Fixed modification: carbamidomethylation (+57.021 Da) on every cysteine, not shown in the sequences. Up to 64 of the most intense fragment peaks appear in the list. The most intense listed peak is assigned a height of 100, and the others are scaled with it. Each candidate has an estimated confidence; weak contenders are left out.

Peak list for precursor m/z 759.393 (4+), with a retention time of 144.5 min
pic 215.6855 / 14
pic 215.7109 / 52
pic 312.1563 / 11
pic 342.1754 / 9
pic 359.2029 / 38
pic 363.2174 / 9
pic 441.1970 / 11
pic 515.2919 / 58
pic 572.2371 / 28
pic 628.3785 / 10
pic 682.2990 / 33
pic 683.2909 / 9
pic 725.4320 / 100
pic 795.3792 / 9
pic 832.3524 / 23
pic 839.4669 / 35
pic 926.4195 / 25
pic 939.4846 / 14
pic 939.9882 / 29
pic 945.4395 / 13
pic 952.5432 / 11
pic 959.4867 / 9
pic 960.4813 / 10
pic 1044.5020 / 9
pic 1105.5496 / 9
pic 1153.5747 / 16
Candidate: IVPVEDMPYLPDGTPVDIMLNPLGVPSR
Conf.: probable, 90%
PTMs: none | Chemical formula: C137H220N32O41S2 | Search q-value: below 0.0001 | From protein: DNA-directed RNA polymerase subunit beta (rpoB, Q8DS46) | Protein positions: 934-961
Explained peaks:
pic 215.6855 / 14 = ?
pic 215.7109 / 52 = ?
pic 312.1563 / 11 = internal-PVD
pic 342.1754 / 9 = y3-17
pic 359.2029 / 38 = y3
pic 363.2174 / 9 = y7(2+)
pic 441.1970 / 11 = internal-PVED
pic 515.2919 / 58 = y5
pic 572.2371 / 28 = internal-PVEDM
pic 628.3785 / 10 = y6
pic 682.2990 / 33 = ?
pic 683.2909 / 9 = ?
pic 725.4320 / 100 = y7
pic 795.3792 / 9 = ?
pic 832.3524 / 23 = ?
pic 839.4669 / 35 = y8
pic 926.4195 / 25 = ?
pic 939.4846 / 14 = y18(2+)
pic 939.9882 / 29 = y18(2+) isotope
pic 945.4395 / 13 = ?
pic 952.5432 / 11 = y9
pic 959.4867 / 9 = ?
pic 960.4813 / 10 = ?
pic 1044.5020 / 9 = b9
pic 1105.5496 / 9 = ?
pic 1153.5747 / 16 = ?

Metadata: The sample was obtained from Streptococcus mutans serotype C. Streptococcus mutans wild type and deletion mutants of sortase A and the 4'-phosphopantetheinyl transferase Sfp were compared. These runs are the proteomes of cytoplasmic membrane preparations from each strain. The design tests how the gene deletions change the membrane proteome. Sample details: material: cytoplasmic membrane; medium: Terleckyj defined medium; genotype: srtA deletion. Digestion of the proteins employed trypsin. The instrument in this experiment was Q Exactive HF.